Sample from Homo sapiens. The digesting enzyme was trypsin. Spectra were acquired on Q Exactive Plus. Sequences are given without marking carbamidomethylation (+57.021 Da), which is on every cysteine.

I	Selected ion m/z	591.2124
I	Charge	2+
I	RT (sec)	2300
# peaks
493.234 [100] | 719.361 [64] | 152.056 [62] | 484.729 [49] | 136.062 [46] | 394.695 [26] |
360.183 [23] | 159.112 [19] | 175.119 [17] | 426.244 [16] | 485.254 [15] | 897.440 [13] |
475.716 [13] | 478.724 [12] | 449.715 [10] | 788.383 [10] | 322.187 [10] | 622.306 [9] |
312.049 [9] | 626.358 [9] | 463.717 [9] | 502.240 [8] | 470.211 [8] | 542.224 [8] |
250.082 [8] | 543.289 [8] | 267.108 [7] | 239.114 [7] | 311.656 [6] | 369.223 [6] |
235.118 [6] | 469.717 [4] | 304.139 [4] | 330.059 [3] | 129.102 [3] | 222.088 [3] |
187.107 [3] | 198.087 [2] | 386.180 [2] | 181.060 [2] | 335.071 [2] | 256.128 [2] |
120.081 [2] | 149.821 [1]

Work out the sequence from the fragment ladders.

For precursor m/z 591.2124 and charge 2+: neutral mass 1180.410 Da.

Reading from the C-terminal end, the y series starts at water plus a proton (19.018):
y1 175.119: +156.101 = R
y2 322.187: +147.068 = F
y3 485.254: +163.067 = Y
y4 622.306: +137.052 = H
y5 719.361: +97.055 = P
From the last y ion up to MH+: 462.06 = a gap that this step does not resolve

Result: <gap 462.06>PHYFR, incomplete where a mass is shown.

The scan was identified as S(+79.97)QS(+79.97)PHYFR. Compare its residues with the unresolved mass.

462.06 Da is S(+79.97)QS(+79.97), whose residues add up to 462.055.
Peptide mass: 1180.410 Da (calculated).

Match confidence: high, 99%
Identified fragments: 120.081 = imm. F, 175.119 = y1, 198.087 = b2-98, 311.656 = y4^2, 322.187 = y2, 360.183 = y5^2, 394.695 = y6-98^2, 485.254 = y3, 542.224 = precursor-98^2, 622.306 = y4, 719.361 = y5, 788.383 = y6-98